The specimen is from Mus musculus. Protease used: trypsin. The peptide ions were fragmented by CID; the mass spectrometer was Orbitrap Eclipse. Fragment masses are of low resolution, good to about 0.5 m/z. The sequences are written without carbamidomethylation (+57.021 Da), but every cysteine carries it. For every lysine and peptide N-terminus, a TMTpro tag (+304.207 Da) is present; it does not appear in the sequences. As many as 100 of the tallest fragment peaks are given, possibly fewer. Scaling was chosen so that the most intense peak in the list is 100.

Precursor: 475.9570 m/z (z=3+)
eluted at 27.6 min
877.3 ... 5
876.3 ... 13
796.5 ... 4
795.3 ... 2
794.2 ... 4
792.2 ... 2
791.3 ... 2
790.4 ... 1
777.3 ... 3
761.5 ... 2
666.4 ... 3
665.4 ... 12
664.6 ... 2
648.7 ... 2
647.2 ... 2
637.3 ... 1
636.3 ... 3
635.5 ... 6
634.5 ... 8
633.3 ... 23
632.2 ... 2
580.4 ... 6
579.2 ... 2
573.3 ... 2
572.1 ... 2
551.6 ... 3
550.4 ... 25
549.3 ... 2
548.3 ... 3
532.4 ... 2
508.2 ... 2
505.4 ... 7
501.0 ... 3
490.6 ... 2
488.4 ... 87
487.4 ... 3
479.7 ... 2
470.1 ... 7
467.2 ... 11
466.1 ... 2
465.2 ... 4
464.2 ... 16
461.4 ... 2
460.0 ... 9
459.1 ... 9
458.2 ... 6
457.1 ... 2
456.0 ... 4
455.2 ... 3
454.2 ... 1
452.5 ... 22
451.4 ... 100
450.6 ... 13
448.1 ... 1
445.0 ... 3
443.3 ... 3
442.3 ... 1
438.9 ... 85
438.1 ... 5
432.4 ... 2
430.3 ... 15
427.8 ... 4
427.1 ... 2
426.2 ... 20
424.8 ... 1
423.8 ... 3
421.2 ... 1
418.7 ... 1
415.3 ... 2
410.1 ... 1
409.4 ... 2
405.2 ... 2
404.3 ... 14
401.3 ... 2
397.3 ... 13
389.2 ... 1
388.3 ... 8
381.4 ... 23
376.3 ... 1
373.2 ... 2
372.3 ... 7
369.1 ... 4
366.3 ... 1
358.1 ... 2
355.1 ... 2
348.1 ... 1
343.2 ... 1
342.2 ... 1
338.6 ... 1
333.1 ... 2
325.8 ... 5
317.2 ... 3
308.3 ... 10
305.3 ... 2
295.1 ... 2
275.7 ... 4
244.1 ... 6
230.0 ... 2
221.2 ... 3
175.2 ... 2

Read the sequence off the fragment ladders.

A precursor at m/z 475.9570 with charge 3+ means a neutral mass of 1424.849 Da.

y series from the C-terminal end, starting value H2O + H+ (19.018):
y1 451.4: +432.4 = K(+304.21)
y2 550.4: +99.0 = V
y3 665.4: +115.0 = D
Between the last y ion and the whole peptide (MH+): 760.5 = a stretch of undetermined residues

With a proton (1.007) as the starting point, the b ladder from the N-terminus reads:
b1 404.3: +403.3 = V with the terminal +304.21
b2 505.4: +101.1 = T
b3 633.3: +127.9 = Q
b4 761.5: +128.2 = Q
b5 876.3: +114.8 = D
MH+ less water exceeds the last b ion by 531.5, corresponding to a gap that may be K(+304.21) + V (this step gives no order)

Peptide match VTQQDVK; calc. mass 1424.848 Da.

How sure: 99%
Peak annotations: b4++ at 381.4; y4-H2O++ at 388.3; y4++ at 397.3; b1 at 404.3; b1 M+1 at 405.2; b5++ at 438.9; y1 at 451.4; y1 M+1 at 452.5; y5++ at 461.4; b6++ at 488.4; b2 at 505.4; y2 at 550.4; b3 at 633.3; b3 M+1 at 634.5; y3 at 665.4; y3 M+1 at 666.4; b4 at 761.5; b5 at 876.3; b5 M+1 at 877.3